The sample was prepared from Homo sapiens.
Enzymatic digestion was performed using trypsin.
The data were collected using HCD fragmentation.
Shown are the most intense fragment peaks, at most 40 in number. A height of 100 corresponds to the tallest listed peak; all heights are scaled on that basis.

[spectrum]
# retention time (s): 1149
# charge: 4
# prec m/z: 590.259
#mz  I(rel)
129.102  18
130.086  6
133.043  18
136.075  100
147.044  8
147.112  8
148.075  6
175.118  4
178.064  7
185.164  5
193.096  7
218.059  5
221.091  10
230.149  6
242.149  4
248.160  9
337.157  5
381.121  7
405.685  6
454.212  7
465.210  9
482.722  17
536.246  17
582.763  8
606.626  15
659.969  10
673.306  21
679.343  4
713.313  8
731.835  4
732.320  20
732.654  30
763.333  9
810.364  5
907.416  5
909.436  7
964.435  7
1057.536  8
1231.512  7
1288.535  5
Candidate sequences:
1. YGC[+57.0215]C[+57.0215]PDRVSVAEGPHHAGC[+57.0215]TK	0.99
Mods: carbamidomethylation on C3, carbamidomethylation on C4 and carbamidomethylation on C19
Monoisotopic mass: 2357.0100 Da
Share of listed intensity explained: 85%
Protein match: Papilin (PAPLN, O95428)
Protein's organism: Homo sapiens
Identified fragments:
m/z 147.11: y1
m/z 248.16: y2
m/z 465.21: y4
m/z 536.25: y5
m/z 673.31: y6
m/z 337.16: y6 2+
m/z 810.36: y7
m/z 405.69: y7 2+
m/z 907.42: y8
m/z 454.21: y8 2+
m/z 964.44: y9
m/z 482.72: y9 2+
m/z 582.76: y11 2+
m/z 909.44: y17 2+
m/z 606.63: y17 3+
m/z 659.97: y18 3+
m/z 713.31: y19 3+
m/z 732.32: y20 3+
m/z 221.09: b2
m/z 381.12: b3
m/z 129.10: y1-H2O
m/z 130.09: y1-NH3
m/z 230.15: y2-H2O
m/z 193.10: a2
m/z 218.06: internal-GC[+57.0215]
m/z 133.04: imm C(cam)
m/z 136.08: imm Y
m/z 732.65: y20 3+ M+1